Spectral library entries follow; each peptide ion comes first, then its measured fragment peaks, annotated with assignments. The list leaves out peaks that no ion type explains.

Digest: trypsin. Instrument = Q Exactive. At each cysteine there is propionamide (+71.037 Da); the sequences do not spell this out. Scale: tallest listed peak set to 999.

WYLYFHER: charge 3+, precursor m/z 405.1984
102.055	13	immonium E
110.072	181	immonium H
112.088	17	immonium R-NH3
120.081	374	immonium F
136.076	999	immonium Y
158.093	17	y1-NH3
159.092	524	immonium W
175.119	282	y1
221.114	153	y3^2
249.160	423	int(YL-CO)
257.140	17	int(FH-CO)
267.109	42	int(HE)
277.157	121	int(YL)
285.135	50	int(FH)
287.138	39	y2-NH3
294.649	90	y4^2
304.162	155	y2
322.155	49	a2
350.150	19	b2
367.666	15	y5-NH3^2
376.180	105	y5^2
414.177	15	int(FHE)
424.193	61	y3-NH3
432.723	53	y6^2
441.221	367	y3
448.199	37	int(YFH)
571.265	32	y4-NH3
588.290	427	y4
733.341	12	y5-H2O
734.329	33	y5-NH3
751.353	463	y5
864.437	94	y6
Estimated probability: 99%

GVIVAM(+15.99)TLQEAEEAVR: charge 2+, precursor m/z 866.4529
101.072	145	immonium Q
102.056	106	immonium E
104.053	64	immonium M
129.103	342	a2
157.097	237	b2
175.119	626	y1
270.182	999	b3
274.188	87	y2
284.198	83	int(IVA)
318.147	75	int(VAM(+15.99))
345.225	169	y3
369.251	232	b4
440.286	105	b5
474.271	161	y4
603.315	136	y5
674.347	313	y6
803.391	357	y7
913.447	69	y8-H2O
914.428	101	y8-NH3
931.450	515	y8
1044.538	406	y9
1127.573	69	y10-H2O
1128.577	78	y10-H2O isotope
1145.584	540	y10
1228.622	287	y11-CH4SO
1292.617	217	y11
1299.658	461	y12-CH4SO
1363.654	319	y12
1398.732	160	y13-CH4SO
1462.724	103	y13
Estimated probability: 99%

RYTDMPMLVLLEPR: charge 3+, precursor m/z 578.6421
104.053	107	immonium M
112.087	12	immonium R-NH3
136.076	58	immonium Y
157.109	12	y1-H2O
158.093	44	y1-NH3
175.119	197	y1
185.165	179	int(LV-CO)
199.180	76	int(LL-CO)
201.106	45	int(MP-CO)
213.160	114	int(LV)
215.140	19	int(LE-CO)
227.175	61	int(LL)
229.100	44	int(MP)
243.135	12	int(LE)
255.145	280	y2-NH3
272.172	999	y2
326.242	15	int(LVL)
334.147	15	b5^2
342.183	17	int(PML)
356.220	11	int(LLE)
382.674	192	b6^2
401.215	174	y3
504.740	11	b8^2
514.299	661	y4
519.221	19	b4-NH3
536.247	626	b4
627.383	829	y5
639.297	13	a5
667.288	903	b5
726.451	569	y6
764.344	21	b6
839.537	231	y7
867.385	284	a7
895.380	816	b7
970.583	72	y8
980.467	246	a8
1008.465	379	b8
1067.635	11	y9
1079.537	87	a9
1107.534	146	b9
Estimated probability: 99%